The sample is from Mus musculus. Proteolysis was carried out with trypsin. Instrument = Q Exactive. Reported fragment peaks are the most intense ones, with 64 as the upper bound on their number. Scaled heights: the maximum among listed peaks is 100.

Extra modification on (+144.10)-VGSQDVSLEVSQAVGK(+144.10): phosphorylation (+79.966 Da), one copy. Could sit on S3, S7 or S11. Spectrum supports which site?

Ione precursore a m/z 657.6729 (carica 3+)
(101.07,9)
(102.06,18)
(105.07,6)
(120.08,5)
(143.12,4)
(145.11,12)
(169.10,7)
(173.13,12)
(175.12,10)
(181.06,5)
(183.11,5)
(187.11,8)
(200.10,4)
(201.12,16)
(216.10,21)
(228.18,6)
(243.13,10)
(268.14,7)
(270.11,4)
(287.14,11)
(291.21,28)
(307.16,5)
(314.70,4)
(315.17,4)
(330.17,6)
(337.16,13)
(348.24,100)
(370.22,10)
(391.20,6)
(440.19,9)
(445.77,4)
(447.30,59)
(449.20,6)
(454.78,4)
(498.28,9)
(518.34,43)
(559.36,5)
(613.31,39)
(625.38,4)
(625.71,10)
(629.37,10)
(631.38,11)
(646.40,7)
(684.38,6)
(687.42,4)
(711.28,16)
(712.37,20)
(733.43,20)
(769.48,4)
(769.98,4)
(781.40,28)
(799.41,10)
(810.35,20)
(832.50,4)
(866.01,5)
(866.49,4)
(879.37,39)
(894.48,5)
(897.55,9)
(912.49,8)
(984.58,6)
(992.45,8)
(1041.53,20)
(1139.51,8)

S3 accounts for b5 at 711.28 and b6 at 810.35, which S7 cannot do. Ion(s) b5 at 711.28, y6 at 733.43 and b6 at 810.35: match for S3, no match for S11. Site assignment: S3 ((+144.10)-VGS(+79.97)QDVSLEVSQAVGK(+144.10)).

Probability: 0.99
Fragment ions: 348.24 y2 | 447.30 y3 | 518.34 y4 | 613.31 b5-H3PO4 | 879.37 b7-H2O | 291.21 y1 | 216.10 internal-SQ | 733.43 y6 | 810.35 b6 | 712.37 b6-H3PO4 | 1041.53 b9-H3PO4 | 102.06 imm. E | 201.12 internal-SL | 711.28 b5 | 173.13 internal-SL-CO | 145.11 whole tag | 287.14 internal-SQA | 243.13 internal-LE | 629.37 y5-NH3 | 799.41 b7-H3PO4 | 370.22 b3-H3PO4 | 101.07 imm. Q | 498.28 b4-H3PO4 | 912.49 b8-H3PO4 | 992.45 b8-H2O | 187.11 internal-VS | 1139.51 b9 | 169.10 internal-VS-H2O | 646.40 y5 | 330.17 internal-SLE | 183.11 internal-SL-H2O | 200.10 internal-QA | 832.50 y7 | 315.17 internal-VSQ